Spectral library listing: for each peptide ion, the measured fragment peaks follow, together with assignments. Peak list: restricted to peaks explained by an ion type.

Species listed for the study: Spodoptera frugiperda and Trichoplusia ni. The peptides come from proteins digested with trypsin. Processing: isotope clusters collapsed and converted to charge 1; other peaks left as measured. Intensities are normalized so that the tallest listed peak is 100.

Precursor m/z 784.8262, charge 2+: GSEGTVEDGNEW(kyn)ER
117.066	8	a(2)
127.050	16	b(2)-H2O
145.061	15	b(2)
175.119	31	y(1)
187.071	10	internal EG
199.071	8	internal SE-H2O
217.082	13	internal SE
240.134	12	internal GTV-H2O
245.077	15	internal ED
256.093	23	b(3)-H2O
258.145	9	internal GTV
274.102	9	b(3)
304.161	11	y(2)
414.162	18	b(5)-H2O
494.236	12	y(3)
513.230	11	b(6)-H2O
623.276	9	y(4)
794.342	81	y(6)
909.369	61	y(7)
1020.398	25	y(8)-H2O
1038.412	100	y(8)
1137.480	51	y(9)
1238.528	13	y(10)
1277.538	8	y(11)-H2O
1295.550	21	y(11)
Confidence in the match: 90%

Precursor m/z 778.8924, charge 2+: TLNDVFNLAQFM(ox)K
120.081	11	imm(F)
129.102	6	y(1)-H2O
130.086	4	y(1)-NH3
147.113	7	y(1)
187.144	100	a(2)
215.139	32	b(2)
228.134	6	internal LN
230.077	21	internal ND
230.150	4	y(2)-CH4SO
262.118	5	internal FN
294.148	14	y(2)
329.145	15	internal NDV
329.182	5	b(3)
343.160	7	internal LND
375.203	4	internal FNL
377.219	9	y(3)-CH4SO
426.199	4	b(4)-H2O
441.217	20	y(3)
444.209	17	b(4)
505.277	7	y(4)-CH4SO
552.250	6	y(4)-NH3
569.276	9	y(4)
576.315	14	y(5)-CH4SO
640.312	17	y(5)
689.400	6	y(6)-CH4SO
753.398	7	y(6)
803.440	11	y(7)-CH4SO
867.436	10	y(7)
950.509	29	y(8)-CH4SO
1014.507	19	y(8)
1049.581	6	y(9)-CH4SO
1113.574	5	y(9)
1164.608	5	y(10)-CH4SO
1278.649	10	y(11)-CH4SO
1342.648	4	y(11)
Confidence in the match: 99%

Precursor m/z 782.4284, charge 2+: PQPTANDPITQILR
171.113	9	internal PT-CO
175.119	16	y(1)
181.097	7	internal PT-H2O
198.124	23	a(2)
199.108	11	internal PT
226.118	52	b(2)
288.203	8	y(2)
499.214	13	internal PTAND
630.393	7	y(5)
840.529	100	y(7)
955.556	6	y(8)
1069.599	12	y(9)
1140.637	14	y(10)
1241.685	9	y(11)
1338.736	70	y(12)
1448.785	9	y(13)-H2O
Confidence in the match: 99%